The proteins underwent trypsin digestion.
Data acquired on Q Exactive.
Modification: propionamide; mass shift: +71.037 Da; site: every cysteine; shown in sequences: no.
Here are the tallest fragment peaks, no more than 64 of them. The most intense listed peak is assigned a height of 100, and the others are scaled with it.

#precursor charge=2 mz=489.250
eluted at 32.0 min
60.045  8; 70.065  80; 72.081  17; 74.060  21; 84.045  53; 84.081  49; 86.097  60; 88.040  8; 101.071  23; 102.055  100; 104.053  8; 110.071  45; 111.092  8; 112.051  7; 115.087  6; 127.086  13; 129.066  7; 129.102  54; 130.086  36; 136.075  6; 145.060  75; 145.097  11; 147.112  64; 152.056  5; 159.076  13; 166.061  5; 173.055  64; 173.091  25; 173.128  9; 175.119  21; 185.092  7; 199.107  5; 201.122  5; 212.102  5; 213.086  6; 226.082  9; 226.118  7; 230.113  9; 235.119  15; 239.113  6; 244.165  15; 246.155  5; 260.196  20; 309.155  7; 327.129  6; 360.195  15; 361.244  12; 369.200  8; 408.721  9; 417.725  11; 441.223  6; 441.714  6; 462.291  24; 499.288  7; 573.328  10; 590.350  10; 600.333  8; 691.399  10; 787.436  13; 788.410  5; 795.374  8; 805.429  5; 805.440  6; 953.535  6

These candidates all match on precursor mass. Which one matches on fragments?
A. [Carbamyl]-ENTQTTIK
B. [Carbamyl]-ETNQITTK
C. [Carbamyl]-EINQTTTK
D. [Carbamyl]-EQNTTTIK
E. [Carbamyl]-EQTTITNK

Option A, [Carbamyl]-ENTQTTIK.

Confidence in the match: 90%
Assigned peaks: 102.055 imm E, 145.060 a1, 173.055 b1, 147.112 y1, 86.097 imm L/I, 129.102 y1-H2O, 84.045 imm E-H2O, 84.081 imm K-NH3, 130.086 y1-NH3, 462.291 y4, 101.071 imm Q, 74.060 imm T, 260.196 y2, 787.436 y7-H2O, 361.244 y3, 590.350 y5, 573.328 y5-NH3, 691.399 y6, 805.440 y7, 788.410 y7-NH3